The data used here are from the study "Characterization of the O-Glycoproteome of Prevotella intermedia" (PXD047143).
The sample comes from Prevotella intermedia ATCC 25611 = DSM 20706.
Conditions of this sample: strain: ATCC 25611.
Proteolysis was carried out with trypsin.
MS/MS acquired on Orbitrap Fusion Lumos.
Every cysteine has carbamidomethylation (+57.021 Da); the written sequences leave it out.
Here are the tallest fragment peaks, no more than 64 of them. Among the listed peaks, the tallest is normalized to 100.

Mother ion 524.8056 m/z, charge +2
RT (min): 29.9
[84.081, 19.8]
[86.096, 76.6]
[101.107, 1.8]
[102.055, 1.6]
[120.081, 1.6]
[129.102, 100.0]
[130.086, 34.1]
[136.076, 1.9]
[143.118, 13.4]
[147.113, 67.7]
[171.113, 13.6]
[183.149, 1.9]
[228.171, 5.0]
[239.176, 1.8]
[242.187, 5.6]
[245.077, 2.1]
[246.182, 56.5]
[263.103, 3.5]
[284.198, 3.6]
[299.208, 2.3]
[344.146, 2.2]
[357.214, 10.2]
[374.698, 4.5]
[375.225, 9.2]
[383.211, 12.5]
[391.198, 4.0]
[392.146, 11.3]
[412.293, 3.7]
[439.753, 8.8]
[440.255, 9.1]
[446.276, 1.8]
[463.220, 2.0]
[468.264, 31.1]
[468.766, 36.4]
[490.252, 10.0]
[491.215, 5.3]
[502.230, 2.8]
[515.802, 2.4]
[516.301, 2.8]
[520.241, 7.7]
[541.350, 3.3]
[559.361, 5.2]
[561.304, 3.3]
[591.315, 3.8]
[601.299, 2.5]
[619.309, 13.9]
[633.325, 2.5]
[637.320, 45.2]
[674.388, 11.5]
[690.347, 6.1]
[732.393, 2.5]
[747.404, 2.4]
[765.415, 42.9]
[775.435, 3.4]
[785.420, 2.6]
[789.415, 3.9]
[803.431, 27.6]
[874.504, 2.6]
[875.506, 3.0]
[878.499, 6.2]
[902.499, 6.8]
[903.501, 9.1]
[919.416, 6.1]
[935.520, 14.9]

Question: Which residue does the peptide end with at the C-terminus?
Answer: K, that is, lysine.

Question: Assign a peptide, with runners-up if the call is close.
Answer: LGIKFDEVK (0.99)

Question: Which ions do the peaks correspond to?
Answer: y1 (147.113), y2 (246.182), y3 (375.225), y4 (490.252), y5 (637.320), y6 (765.415), y6++ (383.211), y7 (878.499), y7++ (439.753), y8 (935.520), y8++ (468.264), b2 (171.113), b3 (284.198), b4 (412.293), b5 (559.361), b6 (674.388), b7 (803.431), b8 (902.499), y1-H2O (129.102), y1-NH3 (130.086), y2-H2O (228.171), y3-H2O (357.214), y5-H2O (619.309), y6-H2O (747.404), y6-NH3++ (374.698), b5-H2O (541.350), b7-H2O (785.420), a2 (143.118), a7 (775.435), a8 (874.504), precursor-H2O++ (515.802), internal IK (242.187), internal DE (245.077), internal FD (263.103), internal GIK (299.208), internal DEV (344.146), internal KFD (391.198), internal FDE (392.146), internal GIKF (446.276), internal FDEV (491.215), internal KFDE (520.241), imm K-NH3 (84.081), imm L/I (86.096), imm K (101.107), imm E (102.055), imm F (120.081), y7++ iso1 (440.255), y8++ iso1 (468.766), precursor-H2O++ iso1 (516.301)

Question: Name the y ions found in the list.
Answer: y1, y2, y3, y4, y5, y6, y7 and y8.

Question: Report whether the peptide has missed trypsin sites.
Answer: n = 1; after K4.

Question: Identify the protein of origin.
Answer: Signal peptide peptidase SppA (sppA, A0AAJ3RRQ2), residues 428 to 436 (shared; other genes: 2).

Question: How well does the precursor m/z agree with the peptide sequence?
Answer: The mass error is +0.2 ppm, as the calculated m/z is 524.8055.